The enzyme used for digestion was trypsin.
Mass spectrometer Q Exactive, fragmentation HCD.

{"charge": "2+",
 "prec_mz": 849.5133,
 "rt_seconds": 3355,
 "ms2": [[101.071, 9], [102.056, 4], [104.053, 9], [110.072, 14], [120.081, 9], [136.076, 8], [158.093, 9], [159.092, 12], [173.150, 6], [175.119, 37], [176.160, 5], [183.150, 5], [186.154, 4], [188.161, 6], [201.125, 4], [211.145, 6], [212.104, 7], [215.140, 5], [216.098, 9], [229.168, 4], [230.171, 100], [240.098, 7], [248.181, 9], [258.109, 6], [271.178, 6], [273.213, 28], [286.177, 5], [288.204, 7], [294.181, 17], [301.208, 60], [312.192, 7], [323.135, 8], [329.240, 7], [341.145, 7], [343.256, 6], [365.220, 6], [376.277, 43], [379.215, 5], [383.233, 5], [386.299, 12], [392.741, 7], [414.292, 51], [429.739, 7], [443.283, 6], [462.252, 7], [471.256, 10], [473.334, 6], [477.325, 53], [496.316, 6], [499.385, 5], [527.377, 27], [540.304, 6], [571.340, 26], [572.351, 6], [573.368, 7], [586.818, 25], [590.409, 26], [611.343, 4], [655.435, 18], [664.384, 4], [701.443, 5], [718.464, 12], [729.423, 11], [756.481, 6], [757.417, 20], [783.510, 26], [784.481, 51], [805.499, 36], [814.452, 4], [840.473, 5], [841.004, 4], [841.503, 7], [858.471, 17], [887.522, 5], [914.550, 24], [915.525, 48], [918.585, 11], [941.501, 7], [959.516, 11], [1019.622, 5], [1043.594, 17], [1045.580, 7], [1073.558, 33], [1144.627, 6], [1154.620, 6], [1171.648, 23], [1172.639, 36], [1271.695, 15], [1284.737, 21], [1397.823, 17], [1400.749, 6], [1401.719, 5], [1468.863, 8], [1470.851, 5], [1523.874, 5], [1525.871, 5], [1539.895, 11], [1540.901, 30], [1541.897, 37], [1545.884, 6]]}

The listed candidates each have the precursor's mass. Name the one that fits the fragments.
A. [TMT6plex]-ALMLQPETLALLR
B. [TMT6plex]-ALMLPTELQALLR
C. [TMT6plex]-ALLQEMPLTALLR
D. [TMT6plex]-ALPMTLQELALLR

(C)
Matching the b and y ions to the spectrum gives 6 for A, 6 for B, 15 for C and 6 for D.

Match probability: 99%
Fragment ions: 101.071 -> imm Q, 102.056 -> imm E, 104.053 -> imm M, 158.093 -> y1-NH3, 175.119 -> y1, 230.171 -> intact tag, 271.178 -> y2-NH3, 273.213 -> a1, 286.177 -> internal-LTA, 288.204 -> y2, 294.181 -> internal-PLT-H2O, 301.208 -> b1, 312.192 -> internal-PLT, 383.233 -> internal-PLTA, 386.299 -> a2, 414.292 -> b2, 496.316 -> internal-PLTAL, 499.385 -> a3, 527.377 -> b3, 573.368 -> y5, 655.435 -> b4, 756.481 -> a5, 783.510 -> y7, 784.481 -> b5, 841.004 -> precursor-NH3(2+), 841.503 -> precursor-NH3(2+)+i, 887.522 -> a6, 914.550 -> y8, 915.525 -> b6, 1043.594 -> y9, 1154.620 -> y10-NH3, 1171.648 -> y10, 1284.737 -> y11, 1397.823 -> y12